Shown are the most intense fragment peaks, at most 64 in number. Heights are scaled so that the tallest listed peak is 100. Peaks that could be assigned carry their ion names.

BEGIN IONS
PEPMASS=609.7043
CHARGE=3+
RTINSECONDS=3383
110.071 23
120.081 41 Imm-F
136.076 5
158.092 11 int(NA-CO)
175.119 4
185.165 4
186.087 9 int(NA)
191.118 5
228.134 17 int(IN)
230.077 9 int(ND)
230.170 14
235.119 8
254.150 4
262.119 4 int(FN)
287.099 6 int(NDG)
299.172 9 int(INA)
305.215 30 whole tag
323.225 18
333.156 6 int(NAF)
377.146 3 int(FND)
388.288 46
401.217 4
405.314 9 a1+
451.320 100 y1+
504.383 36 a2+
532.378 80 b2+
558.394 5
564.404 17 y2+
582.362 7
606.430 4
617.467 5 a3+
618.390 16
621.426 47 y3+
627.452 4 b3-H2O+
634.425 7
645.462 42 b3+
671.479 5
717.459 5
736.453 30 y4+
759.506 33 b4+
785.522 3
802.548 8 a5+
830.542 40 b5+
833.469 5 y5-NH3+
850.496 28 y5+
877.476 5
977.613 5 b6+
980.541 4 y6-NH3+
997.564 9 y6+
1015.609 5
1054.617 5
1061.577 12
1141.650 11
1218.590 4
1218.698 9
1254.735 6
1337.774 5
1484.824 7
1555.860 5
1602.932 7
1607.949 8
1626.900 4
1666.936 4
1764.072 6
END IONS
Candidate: K(tmtpro)VINAFNDGLK(tmtpro)
How sure: 95%
Chemical formula: C71[13C]14H141N17[15N]4O22; Bond coverage: 9 of 10; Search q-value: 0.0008

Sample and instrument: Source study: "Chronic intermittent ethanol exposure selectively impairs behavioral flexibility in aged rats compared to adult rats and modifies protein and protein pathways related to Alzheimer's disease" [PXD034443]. The sample originates from Rattus norvegicus. Conditions of this sample: material: hippocampus; time: young adult (8 weeks old at start); tmt mix: ethanol gavage and water gavage rats; fraction: 10. Proteins were cut into peptides with trypsin. Source instrument: Q Exactive HF.